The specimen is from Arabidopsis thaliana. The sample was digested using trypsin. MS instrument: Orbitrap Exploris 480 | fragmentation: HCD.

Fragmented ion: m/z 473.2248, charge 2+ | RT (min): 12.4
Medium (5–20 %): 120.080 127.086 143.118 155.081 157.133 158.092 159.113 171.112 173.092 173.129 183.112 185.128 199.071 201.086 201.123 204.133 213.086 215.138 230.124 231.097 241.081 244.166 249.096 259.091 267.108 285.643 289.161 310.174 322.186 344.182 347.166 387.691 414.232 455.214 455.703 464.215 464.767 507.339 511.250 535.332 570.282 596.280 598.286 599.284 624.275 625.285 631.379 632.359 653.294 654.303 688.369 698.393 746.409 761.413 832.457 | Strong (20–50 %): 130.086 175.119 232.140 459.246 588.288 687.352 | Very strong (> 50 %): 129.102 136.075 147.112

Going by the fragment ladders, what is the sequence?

The precursor sits at m/z 473.2248 with charge 2+, so the neutral mass is 944.435 Da.

y series from the C-terminal end, starting value H2O + H+ (19.018):
y1 175.119: +156.101 = R
y2 322.186: +147.067 = F
y3 459.246: +137.060 = H
y4 588.288: +129.042 = E
y5 687.352: +99.064 = V
Subtract the last y ion from the whole peptide (MH+): 258.09 = maybe E + E

That gives (258.09 Da)VEHFR; these steps do not settle the rest.

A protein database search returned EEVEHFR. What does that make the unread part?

EE weighs 258.085, for the gap of 258.09.
Whole peptide: calculated 944.435 Da, measured 944.435.

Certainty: 98%
Fragment assignments: {"120.080": "imm. F", "158.092": "y1-NH3", "175.119": "y1", "231.097": "a2", "241.081": "b2-H2O", "259.091": "b2", "285.643": "y4-H2O^2", "322.186": "y2", "344.182": "y5^2", "459.246": "y3", "464.215": "parent-H2O^2", "570.282": "y4-H2O", "588.288": "y4", "687.352": "y5"}